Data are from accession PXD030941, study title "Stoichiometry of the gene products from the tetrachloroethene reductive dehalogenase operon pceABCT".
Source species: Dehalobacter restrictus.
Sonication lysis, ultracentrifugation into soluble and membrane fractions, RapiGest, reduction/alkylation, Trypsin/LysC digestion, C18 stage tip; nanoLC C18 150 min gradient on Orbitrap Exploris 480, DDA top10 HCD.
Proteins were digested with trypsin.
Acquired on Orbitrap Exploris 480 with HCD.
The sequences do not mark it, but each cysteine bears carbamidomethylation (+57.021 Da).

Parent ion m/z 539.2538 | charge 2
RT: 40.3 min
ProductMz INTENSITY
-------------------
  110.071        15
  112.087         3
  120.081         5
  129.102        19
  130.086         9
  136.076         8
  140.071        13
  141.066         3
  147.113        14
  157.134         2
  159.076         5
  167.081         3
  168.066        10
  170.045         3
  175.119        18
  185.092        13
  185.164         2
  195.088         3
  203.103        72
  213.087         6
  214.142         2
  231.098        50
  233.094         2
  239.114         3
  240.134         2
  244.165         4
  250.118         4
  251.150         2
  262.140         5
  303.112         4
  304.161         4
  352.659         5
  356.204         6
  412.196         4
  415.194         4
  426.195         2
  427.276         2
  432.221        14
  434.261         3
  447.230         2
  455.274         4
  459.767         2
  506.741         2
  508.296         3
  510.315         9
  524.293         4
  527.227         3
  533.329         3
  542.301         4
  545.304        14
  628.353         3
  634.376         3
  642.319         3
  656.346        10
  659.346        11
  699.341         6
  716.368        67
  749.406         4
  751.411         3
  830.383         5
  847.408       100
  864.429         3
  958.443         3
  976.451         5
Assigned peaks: y1 +R at 175.12, y2 +E at 304.16, y3 +Q at 432.22, y4 +L at 545.30, y5 +N at 659.35, y6 +G at 716.37, y7 +M at 847.41, y8 +E at 976.45, b2 +TE at 231.10, y3-NH3 at 415.19, y5-NH3 at 642.32, y6-NH3 at 699.34, y7-NH3 at 830.38, y8-H2O at 958.44, b2-H2O at 213.09, a2 at 203.10, MGN internal at 303.11, imm R-NH3 at 112.09
Peptide: TEMGNLQER
P(correct): 99%
Molecular formula: C42H72N14O17S; Monoisotopic mass: 1076.4921 Da; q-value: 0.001